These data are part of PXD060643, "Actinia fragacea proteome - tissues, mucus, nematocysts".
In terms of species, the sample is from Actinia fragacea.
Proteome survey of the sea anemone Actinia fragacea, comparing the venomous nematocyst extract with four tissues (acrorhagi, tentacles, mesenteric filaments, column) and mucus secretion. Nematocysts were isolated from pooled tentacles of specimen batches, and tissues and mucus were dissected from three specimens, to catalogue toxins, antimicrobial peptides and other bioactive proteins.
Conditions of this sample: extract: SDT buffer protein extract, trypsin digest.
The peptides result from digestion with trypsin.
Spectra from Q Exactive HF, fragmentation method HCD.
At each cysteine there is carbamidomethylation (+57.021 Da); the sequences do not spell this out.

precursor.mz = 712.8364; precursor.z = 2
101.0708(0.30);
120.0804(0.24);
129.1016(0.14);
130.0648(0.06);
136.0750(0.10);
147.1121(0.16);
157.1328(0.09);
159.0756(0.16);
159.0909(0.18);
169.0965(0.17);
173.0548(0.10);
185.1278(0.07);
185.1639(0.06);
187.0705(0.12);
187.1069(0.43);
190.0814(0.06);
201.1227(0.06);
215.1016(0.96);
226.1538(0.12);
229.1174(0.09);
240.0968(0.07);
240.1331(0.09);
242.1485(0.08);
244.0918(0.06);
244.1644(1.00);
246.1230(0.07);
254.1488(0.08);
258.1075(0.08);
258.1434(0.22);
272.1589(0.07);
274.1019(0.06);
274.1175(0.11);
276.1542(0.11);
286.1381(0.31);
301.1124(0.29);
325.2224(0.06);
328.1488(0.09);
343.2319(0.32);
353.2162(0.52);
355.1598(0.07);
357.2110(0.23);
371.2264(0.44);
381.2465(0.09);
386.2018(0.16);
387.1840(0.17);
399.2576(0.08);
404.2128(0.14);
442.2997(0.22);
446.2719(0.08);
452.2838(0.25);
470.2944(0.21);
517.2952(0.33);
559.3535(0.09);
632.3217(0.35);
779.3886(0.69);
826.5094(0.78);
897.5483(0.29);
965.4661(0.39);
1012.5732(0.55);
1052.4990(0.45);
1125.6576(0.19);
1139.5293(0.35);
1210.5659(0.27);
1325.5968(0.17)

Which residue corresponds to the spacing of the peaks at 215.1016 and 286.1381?
Difference 71.0365, in line with alanine (A) (residue mass 71.0371).

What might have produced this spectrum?
- VDASSWFDLQEK	99%

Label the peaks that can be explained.
215.1016	b2
779.3886	y6
1052.4990	y8
187.1069	a2
965.4661	y7
1139.5293	y9
632.3217	y5
517.2952	y4
286.1381	b3
101.0708	immonium Q
1210.5659	y10
120.0804	immonium F
258.1434	a3
159.0909	immonium W
1325.5968	y11
387.1840	y3-NH3
159.0756	internal-AS
386.2018	y3-H2O
147.1121	y1
129.1016	y1-H2O
404.2128	y3
187.0705	internal-DA
276.1542	y2
274.1175	internal-SW
229.1174	internal-DL
242.1485	internal-LQ
258.1075	internal-QE
355.1598	b4-H2O
240.0968	internal-QE-H2O
246.1230	internal-SW-CO
274.1019	internal-DAS
201.1227	internal-DL-CO

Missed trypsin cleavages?
Missed cleavages: none.

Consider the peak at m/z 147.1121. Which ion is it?
The signal at m/z 147.1121 corresponds to y1, namely the last residue (K), charge 1+.

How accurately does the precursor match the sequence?
By calculation the m/z is 712.8383, which means an error of -2.6 ppm.

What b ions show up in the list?
b2 and b3.